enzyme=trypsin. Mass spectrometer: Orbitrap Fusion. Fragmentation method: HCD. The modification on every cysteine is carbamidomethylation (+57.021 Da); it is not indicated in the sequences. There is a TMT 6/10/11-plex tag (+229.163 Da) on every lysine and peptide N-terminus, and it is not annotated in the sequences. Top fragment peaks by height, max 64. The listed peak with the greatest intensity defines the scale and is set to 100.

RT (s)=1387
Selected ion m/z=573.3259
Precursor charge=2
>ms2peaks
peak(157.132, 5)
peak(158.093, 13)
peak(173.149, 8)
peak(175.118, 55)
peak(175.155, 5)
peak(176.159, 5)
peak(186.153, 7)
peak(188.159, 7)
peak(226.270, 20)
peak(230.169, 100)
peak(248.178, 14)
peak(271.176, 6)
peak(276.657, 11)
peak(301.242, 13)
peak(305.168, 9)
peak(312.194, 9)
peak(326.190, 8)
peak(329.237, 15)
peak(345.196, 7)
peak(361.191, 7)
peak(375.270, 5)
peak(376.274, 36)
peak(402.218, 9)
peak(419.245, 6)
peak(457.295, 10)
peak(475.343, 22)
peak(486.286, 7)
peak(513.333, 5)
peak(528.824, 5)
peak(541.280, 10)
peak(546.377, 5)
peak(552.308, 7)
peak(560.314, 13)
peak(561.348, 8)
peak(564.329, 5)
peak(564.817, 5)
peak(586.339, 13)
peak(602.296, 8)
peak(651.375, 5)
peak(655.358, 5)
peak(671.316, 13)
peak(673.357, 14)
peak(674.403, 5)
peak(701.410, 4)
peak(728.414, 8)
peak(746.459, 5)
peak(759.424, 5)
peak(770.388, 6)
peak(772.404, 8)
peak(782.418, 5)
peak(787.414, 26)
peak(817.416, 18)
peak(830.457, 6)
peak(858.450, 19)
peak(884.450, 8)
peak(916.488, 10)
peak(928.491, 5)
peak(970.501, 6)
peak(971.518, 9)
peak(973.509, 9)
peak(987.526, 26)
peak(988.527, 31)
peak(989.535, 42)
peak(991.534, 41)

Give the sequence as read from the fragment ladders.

Taking the precursor at m/z 573.3259 with its charge of 2+, we get a neutral mass of 1144.637 Da.

Stepping through the y ions from the C-terminus, beginning from water plus a proton (19.018):
y1 175.118: +156.100 = R
y ion 560.314: +385.196 = a gap of unknown composition
y ion 817.416: +257.102 = a gap that could be A + W, or C(+57.02) + P, or E + Q
MH+ exceeds the last y ion by 328.23, corresponding to V with the terminal +229.16

b ions in order from the N-terminus, measured from a proton (1.007):
b1 329.237: +328.230 = V with the terminal +229.16
b2 457.295: +128.058 = Q
b3 586.339: +129.044 = E
b5 787.414: +201.075 = a gap that could be N + S
b6 858.450: +71.036 = A
MH+ minus water minus the last b ion: 269.18 = a gap that could be L/I + R

Given the precursor mass, the b ion at 858.450 and the y ion at 175.118 break bonds that are 113.08 apart: L/I

Sequence with mass gaps: VQE[201.075 Da]ALR. L = Leu or Ile.

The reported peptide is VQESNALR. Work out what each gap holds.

Gap 201.075 -> SN (201.075)
Whole peptide: calculated 1144.640 Da, measured 1144.637.

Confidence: near certain
Ions assigned: {"158.093": "y1-NH3", "175.118": "y1", "230.169": "whole tag", "271.176": "y2-NH3", "301.242": "a1", "329.237": "b1", "457.295": "b2", "560.314": "y5", "564.817": "prec-NH3 2+", "586.339": "b3", "655.358": "b4-H2O", "770.388": "b5-NH3", "787.414": "b5", "817.416": "y7", "830.457": "a6", "858.450": "b6"}